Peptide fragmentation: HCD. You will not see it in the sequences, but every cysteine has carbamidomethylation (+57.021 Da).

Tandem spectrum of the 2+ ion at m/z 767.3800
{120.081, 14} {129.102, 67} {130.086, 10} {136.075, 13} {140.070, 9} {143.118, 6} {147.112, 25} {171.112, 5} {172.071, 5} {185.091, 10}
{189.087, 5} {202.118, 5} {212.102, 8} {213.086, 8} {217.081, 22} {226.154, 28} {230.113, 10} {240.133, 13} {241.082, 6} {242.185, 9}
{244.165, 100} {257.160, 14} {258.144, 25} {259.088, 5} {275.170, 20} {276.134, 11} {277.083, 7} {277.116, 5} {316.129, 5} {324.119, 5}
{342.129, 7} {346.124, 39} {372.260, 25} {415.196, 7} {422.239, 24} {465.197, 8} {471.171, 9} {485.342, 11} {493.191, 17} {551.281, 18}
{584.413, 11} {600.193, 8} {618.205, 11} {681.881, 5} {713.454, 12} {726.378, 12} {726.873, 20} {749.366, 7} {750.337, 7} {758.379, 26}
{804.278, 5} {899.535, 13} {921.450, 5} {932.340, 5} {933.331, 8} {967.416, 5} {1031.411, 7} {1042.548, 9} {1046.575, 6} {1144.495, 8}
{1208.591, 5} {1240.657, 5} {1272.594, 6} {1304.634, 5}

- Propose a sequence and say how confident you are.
  QTEEM(ox)WEVLKPK - fairly high, 90%

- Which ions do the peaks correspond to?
  y1 (147.112); y2 (244.165); y3 (372.260); y4 (485.342); y5 (584.413); y6 (713.454); y7 (899.535); y8 (1046.575); b2 (230.113); y1-H2O (129.102); y1-NH3 (130.086); y2-H2O (226.154); y10-CH4SO (1240.657); b2-H2O (212.102); b2-NH3 (213.086); b3-NH3 (342.129); b4-NH3 (471.171); b5-NH3 (618.205); b6-NH3 (804.278); b7-H2O (932.340); b7-NH3 (933.331); b8-H2O (1031.411); b9-H2O (1144.495); b10-H2O (1272.594); a2 (202.118); p-H2O++ (758.379); internal WEV (415.196)

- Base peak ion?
  mz=244.165; ion=y2; description=the last 2 residues (PK), charge 1+

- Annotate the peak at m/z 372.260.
  The peak at m/z 372.260 is y3: the last 3 residues (KPK), charge 1+.

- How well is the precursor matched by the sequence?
  Referenced to the computed m/z of 767.3845, the error is -5.9 ppm.

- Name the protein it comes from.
  Di-N-acetylchitobiase (CTBS, Q01459), residues 370 to 381.